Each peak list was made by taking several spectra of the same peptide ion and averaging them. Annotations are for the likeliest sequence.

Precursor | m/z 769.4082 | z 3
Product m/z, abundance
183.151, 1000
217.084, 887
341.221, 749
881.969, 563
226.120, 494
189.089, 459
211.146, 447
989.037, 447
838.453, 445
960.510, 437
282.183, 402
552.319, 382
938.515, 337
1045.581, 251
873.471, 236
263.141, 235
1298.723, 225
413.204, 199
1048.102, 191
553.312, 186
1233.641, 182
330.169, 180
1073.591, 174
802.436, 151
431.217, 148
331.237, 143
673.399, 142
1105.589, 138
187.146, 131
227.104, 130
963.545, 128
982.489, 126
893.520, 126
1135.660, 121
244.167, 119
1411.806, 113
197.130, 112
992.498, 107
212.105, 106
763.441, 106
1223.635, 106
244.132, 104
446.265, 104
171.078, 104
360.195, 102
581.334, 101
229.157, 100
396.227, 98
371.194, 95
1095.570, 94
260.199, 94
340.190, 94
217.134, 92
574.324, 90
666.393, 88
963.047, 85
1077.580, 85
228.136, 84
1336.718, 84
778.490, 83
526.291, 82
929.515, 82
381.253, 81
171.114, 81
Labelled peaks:
* 189.089 = a2
* 217.084 = b2
* 228.136 = int(VQ)
* 260.199 = y2
* 330.169 = b3
* 331.237 = y3
* 413.204 = b4-H2O
* 431.217 = b4
* 446.265 = y4
* 526.291 = b5-H2O
* 574.324 = y5
* 673.399 = y6
* 802.436 = y7
* 838.453 = y15++
* 873.471 = y8
* 881.969 = y16++
* 929.515 = y17-H2O++
* 938.515 = y17++
* 960.510 = y9
* 989.037 = y18++
* 992.498 = b9
* 1045.581 = y19++
* 1073.591 = y10
* 1077.580 = a10
* 1105.589 = b10
* 1233.641 = b11
Interpretation: SELTLSPELLQISAEVQDALK, carrying a sodium ion in place of a proton (+21.982 Da) at an undetermined site
Estimated confidence: 0.99

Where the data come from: Organism(s): Escherichia coli. The fragmentation method was HCD.